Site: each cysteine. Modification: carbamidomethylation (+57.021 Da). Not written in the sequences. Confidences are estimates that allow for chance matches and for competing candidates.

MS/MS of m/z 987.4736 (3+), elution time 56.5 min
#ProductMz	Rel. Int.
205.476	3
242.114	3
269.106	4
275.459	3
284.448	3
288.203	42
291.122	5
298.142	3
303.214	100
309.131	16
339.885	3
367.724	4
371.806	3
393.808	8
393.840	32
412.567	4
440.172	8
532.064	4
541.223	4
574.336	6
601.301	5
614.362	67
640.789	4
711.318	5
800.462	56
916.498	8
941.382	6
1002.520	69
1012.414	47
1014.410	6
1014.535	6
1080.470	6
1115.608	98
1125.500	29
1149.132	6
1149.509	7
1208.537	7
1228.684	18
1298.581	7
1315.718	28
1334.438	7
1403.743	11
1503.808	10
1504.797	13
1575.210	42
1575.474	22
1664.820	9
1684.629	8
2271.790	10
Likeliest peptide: NGHMTLGDDALTACTSSIISDSVPVDKR [99%]
Modified residues: only the fixed ones | Theoretical neutral mass: 2959.4015 Da | Precursor mass error: -0.9 ppm | Intensity explained: 66% | Bond coverage: 15 of 27 | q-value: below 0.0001 | Species: Schistosoma mansoni | Neutral mass: 2959.399 Da | Order taken from the database: N1-H3, L6-G7, T12-C14, T15-S16, S20-D21, S22-V23, P24-D26, K27-R28
Fragment annotation: int(HM) = 269.106, b3-H2O = 291.122, y2 = 303.214, b3 = 309.131, b4 = 440.172, b5 = 541.223, y5 = 614.362, b13-NH3++ = 640.789, b7 = 711.318, y7 = 800.462, b9 = 941.382, y9 = 1002.520, b10 = 1012.414, y10 = 1115.608, b11 = 1125.500, b12-H2O = 1208.537, y11 = 1228.684, y12 = 1315.718, y14 = 1503.808

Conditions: The sample material stems from Schistosoma mansoni. Recorded for this sample: material: esophageal fragment; time: adult, 45 days after mouse infection. Digest: trypsin.